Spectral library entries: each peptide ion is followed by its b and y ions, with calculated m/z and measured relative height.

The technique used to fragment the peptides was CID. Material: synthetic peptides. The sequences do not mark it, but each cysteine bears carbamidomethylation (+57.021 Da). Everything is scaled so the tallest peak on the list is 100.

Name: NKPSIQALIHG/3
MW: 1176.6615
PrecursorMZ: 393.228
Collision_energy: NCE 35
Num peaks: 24
213.098 7 y2
214.119 2 b4++
220.137 5 y4++
243.145 7 b2
255.655 7 y5++
270.661 5 b5++
319.685 45 y6++
326.182 40 y3
334.690 100 b6++
340.198 1 b3
370.208 32 b7++
376.227 9 y7++
426.751 18 b8++
427.230 19 b4
439.266 26 y4
468.269 38 y9++
483.293 4 b9++
510.303 87 y5
532.317 21 y10++
540.314 30 b5
551.822 2 b10++
638.362 18 y6
668.373 4 b6
739.410 3 b7

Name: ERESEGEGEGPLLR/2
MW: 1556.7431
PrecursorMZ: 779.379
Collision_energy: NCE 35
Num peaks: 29
286.151 4 b2
288.203 2 y2
371.216 1 y7++
415.194 4 b3
464.248 1 y9++
498.340 5 y4
502.226 4 b4
530.713 2 b10++
555.361 59 y5
572.286 1 y11++
579.239 2 b11++
631.268 18 b5
635.781 1 b12++
684.404 4 y6
688.290 6 b6
692.323 3 b13++
714.857 100 y13++
741.425 44 y7
817.332 24 b7
870.468 4 y8
874.354 6 b8
927.489 41 y9
1003.396 44 b9
1056.532 6 y10
1060.418 8 b10
1143.564 11 y11
1270.555 5 b12
1272.607 11 y12
1383.639 15 b13

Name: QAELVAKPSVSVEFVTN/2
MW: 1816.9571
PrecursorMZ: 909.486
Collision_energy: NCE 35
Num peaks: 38
329.146 6 b3
333.177 4 y3
419.245 2 b8++
442.230 6 b4
462.761 6 b9++
480.245 6 y4
512.295 4 b10++
541.298 23 b5
605.346 2 b12++
609.288 10 y5
612.335 33 b6
639.340 6 y12++
669.867 6 b13++
688.875 10 y13++
708.356 15 y6
740.430 37 b7
743.401 29 b14++
745.417 8 y14++
792.935 19 b15++
795.388 50 y7
809.938 13 y15++
837.483 12 b8
843.459 96 b16++
845.457 50 y16++
894.457 27 y8
924.515 6 b9
981.489 2 y9
1023.583 27 b10
1078.542 100 y10
1110.615 6 b11
1206.636 27 y11
1209.684 17 b12
1277.674 25 y12
1338.726 12 b13
1376.742 12 y13
1485.795 8 b14
1489.826 6 y14
1584.863 19 b15

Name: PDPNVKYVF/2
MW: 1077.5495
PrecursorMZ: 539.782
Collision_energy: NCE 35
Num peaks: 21
166.086 12 y1
213.087 37 b2
265.155 6 y2
278.660 2 y4++
310.140 1 b3
326.177 3 b6++
328.194 1 y5++
424.183 4 b4
428.218 6 y3
433.742 78 y7++
457.243 29 b8++
491.256 8 y8++
523.251 31 b5
556.313 12 y4
651.346 8 b6
655.381 4 y5
769.424 3 y6
814.409 9 b7
866.477 100 y7
913.478 16 b8
981.504 5 y8

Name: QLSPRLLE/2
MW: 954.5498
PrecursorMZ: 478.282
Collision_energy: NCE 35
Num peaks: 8
148.060 56 y1
242.150 44 b2
261.145 22 y2
314.195 44 y5++
357.711 56 y6++
404.756 33 b7++
627.382 100 y5
714.414 89 y6

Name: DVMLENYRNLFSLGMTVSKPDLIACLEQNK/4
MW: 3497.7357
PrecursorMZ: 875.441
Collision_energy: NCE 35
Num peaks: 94
261.156 6 y2
316.174 2 y5++
346.143 4 b3
389.214 13 y3
396.189 9 y6++
431.708 15 y7++
459.227 2 b4
476.922 4 y12+++
488.250 4 y8++
505.933 4 y13+++
511.242 5 b8++
518.257 18 y4
544.792 6 y9++
568.264 12 b9++
572.638 6 y15+++
588.270 10 b5
602.306 15 y10++
616.318 9 y16+++
624.806 10 b10++
631.341 33 y5
635.325 5 y17+++
650.832 13 y11++
673.020 21 y18+++
698.340 29 b11++
702.313 19 b6
714.879 26 y12++
733.703 21 b19+++
741.856 34 b12++
751.054 29 y20+++
758.395 61 y13++
766.054 18 b20+++
788.748 39 y21+++
791.372 72 y6
798.398 55 b13++
804.396 64 b21+++
807.930 51 y14++
826.909 86 b14++
842.091 39 b22+++
858.453 63 y15++
862.409 61 y7
865.376 23 b7
878.796 1 y23+++
879.785 9 b23+++
892.429 18 b15++
903.464 33 b24+++
923.974 54 y16++
933.151 15 y24+++
942.953 44 b16++
952.484 100 y17++
956.808 24 b25+++
971.165 19 y25+++
975.493 25 y8
992.487 21 b17++
994.503 23 b26+++
1009.026 30 y18++
1014.179 27 y26+++
1021.477 32 b8
1036.003 18 b18++
1037.517 30 b27+++
1051.874 15 y27+++
1052.542 43 y19++
1080.203 18 b28+++
1088.577 23 y9
1095.554 27 y28+++
1100.050 37 b19++
1118.217 46 b29+++
1126.077 14 y20++
1128.577 9 y29+++
1135.520 22 b9
1148.577 18 b20++
1182.619 22 y21++
1203.604 27 y10
1206.090 28 b21++
1239.640 11 y22++
1248.604 22 b10
1262.632 62 b22++
1300.657 8 y11
1317.691 6 y23++
1319.174 31 b23++
1354.693 27 b24++
1395.673 10 b11
1399.222 1 y24++
1428.752 2 y12
1434.708 8 b25++
1456.244 2 y25++
1482.705 3 b12
1520.765 2 y26++
1555.772 1 b27++
1577.307 2 y27++
1595.789 9 b13
1652.810 1 b14
1783.851 1 b15
1846.940 1 y16
1983.967 3 b17

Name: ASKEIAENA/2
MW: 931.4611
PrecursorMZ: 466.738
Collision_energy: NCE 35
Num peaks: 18
159.076 9 b2
204.098 40 y2
208.611 5 b4++
300.671 7 b6++
333.140 26 y3
365.193 5 b7++
387.703 24 y7++
404.178 72 y4
416.214 1 b4
422.214 100 b8++
431.219 8 y8++
517.262 9 y5
529.298 97 b5
600.335 39 b6
646.304 3 y6
729.378 70 b7
774.399 10 y7
843.421 5 b8

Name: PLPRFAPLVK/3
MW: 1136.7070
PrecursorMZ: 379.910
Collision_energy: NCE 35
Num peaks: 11
147.113 2 y1
211.144 7 b2
341.705 1 b6++
390.232 2 b7++
446.774 2 b8++
456.318 1 y4
464.298 100 b4
496.308 1 b9++
520.834 9 y9++
682.404 2 b6
892.540 2 b8

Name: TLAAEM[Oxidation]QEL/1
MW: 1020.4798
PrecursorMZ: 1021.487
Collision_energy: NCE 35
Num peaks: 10
389.203 2 y3
486.256 3 b5
536.238 21 y4
633.291 12 b6
665.281 7 y5
736.318 19 y6
761.350 31 b7
807.355 49 y7
890.392 100 b8
920.439 2 y8

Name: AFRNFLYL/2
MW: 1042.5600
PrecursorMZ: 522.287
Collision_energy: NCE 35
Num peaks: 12
219.113 2 b2
295.165 67 y2
375.214 13 b3
408.249 4 y3
456.740 92 b7++
489.257 3 b4
555.318 1 y4
636.325 7 b5
669.361 2 y5
749.409 100 b6
825.462 4 y6
912.473 44 b7

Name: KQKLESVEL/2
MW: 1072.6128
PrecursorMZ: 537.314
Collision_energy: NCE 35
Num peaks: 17
257.161 5 b2
261.145 13 y2
357.711 5 b6++
385.256 10 b3
407.245 10 b7++
447.245 5 y4
471.766 100 b8++
473.266 8 y8++
498.340 18 b4
576.288 5 y5
627.382 31 b5
689.372 8 y6
714.414 10 b6
813.483 82 b7
817.467 18 y7
942.525 10 b8
945.525 33 y8

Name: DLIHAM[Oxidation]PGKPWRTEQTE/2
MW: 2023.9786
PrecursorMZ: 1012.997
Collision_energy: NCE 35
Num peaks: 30
479.261 12 b4
523.749 1 y8++
550.298 30 b5
664.833 1 y11++
697.334 31 b6
709.872 5 b12++
738.351 4 y12++
760.396 5 b13++
763.358 7 y6
773.870 6 y13++
794.387 2 b7
824.917 11 b14++
842.399 36 y14++
851.408 3 b8
888.946 14 b15++
898.941 20 y15++
939.470 13 b16++
949.437 9 y7
955.483 45 y16++
979.503 18 b9
1046.490 74 y8
1174.585 5 y9
1231.607 7 y10
1262.635 3 b11
1328.659 100 y11
1418.736 2 b12
1475.695 15 y12
1546.732 13 y13
1648.826 1 b14
1683.791 3 y14

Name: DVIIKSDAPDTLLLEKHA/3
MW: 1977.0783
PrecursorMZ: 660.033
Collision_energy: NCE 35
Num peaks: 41
215.103 21 b2
227.114 23 y2
242.629 1 y4++
299.171 2 y5++
328.187 35 b3
355.209 20 y3
412.255 6 y7++
441.271 15 b4
462.779 15 y8++
470.261 2 b9++
484.251 21 y4
520.293 2 y9++
527.774 4 b10++
569.366 39 b5
578.298 25 b11++
597.336 52 y5
604.338 27 y11++
634.840 15 b12++
691.382 11 b13++
705.367 88 y13++
710.420 51 y6
747.924 5 b14++
769.415 100 y14++
771.425 14 b7
812.446 4 b15++
823.504 11 y7
825.957 89 y15++
842.462 20 b8
876.493 2 b16++
882.499 47 y16++
924.551 10 y8
945.023 2 b17++
1039.578 5 y9
1054.542 14 b10
1136.631 6 y10
1155.589 13 b11
1207.668 3 y11
1268.673 7 b12
1381.757 2 b13
1409.727 3 y13
1623.884 1 b15

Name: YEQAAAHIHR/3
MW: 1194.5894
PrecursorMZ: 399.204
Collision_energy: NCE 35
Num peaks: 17
175.119 4 y1
293.113 49 b2
312.178 5 y2
317.183 5 y5++
352.701 10 y6++
386.175 4 b7++
388.220 50 y7++
421.172 5 b3
425.262 6 y3
442.717 1 b8++
452.249 100 y8++
492.209 1 b4
511.246 4 b9++
516.770 48 y9++
562.321 2 y4
563.246 1 b5
633.358 1 y5